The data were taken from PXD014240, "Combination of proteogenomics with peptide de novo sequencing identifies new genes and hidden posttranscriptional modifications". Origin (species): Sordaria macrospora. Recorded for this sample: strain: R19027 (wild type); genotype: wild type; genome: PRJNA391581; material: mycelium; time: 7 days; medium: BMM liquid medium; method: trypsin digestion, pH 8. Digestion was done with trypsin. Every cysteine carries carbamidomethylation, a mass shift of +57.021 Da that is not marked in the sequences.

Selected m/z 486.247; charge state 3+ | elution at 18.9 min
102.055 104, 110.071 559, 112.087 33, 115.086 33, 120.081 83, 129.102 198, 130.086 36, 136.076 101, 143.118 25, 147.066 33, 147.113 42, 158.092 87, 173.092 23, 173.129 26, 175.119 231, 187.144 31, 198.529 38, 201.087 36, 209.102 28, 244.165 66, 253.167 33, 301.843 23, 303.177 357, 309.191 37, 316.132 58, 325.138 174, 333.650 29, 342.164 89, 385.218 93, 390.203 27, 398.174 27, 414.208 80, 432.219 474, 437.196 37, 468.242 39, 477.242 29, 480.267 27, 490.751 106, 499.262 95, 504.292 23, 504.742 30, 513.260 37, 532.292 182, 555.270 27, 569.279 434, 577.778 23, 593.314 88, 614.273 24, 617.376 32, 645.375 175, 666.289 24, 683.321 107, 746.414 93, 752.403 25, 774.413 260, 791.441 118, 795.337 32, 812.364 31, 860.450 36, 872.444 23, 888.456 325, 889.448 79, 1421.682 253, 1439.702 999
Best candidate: LRDFLENHEGAR
Reliability: high
Mods: none; Theoretical neutral mass: 1455.7219 Da; Share of listed intensity explained: 57%; Bond coverage: 8 of 11; Species: Sordaria macrospora; Neutral mass: 1455.719 Da; Order not shown by the fragments: L1-D3, G10-A11
Interpreted peaks:
102.055,Imm-E
110.071,Imm-H
112.087,Imm-R-NH3
120.081,Imm-F
158.092,y1-NH3
175.119,y1
253.167,b2-NH3
303.177,y3
333.650,y6-NH3^2
342.164,y6^2
385.218,b3
390.203,internal FLE
398.174,y7-NH3^2
414.208,y4-H2O
432.219,y4
504.292,a4
513.260,b8^2
532.292,b4
569.279,y5
577.778,b9^2
617.376,a5
645.375,b5
666.289,y6-NH3
683.321,y6
746.414,a6
774.413,b6
795.337,y7-NH3
812.364,y7
888.456,b7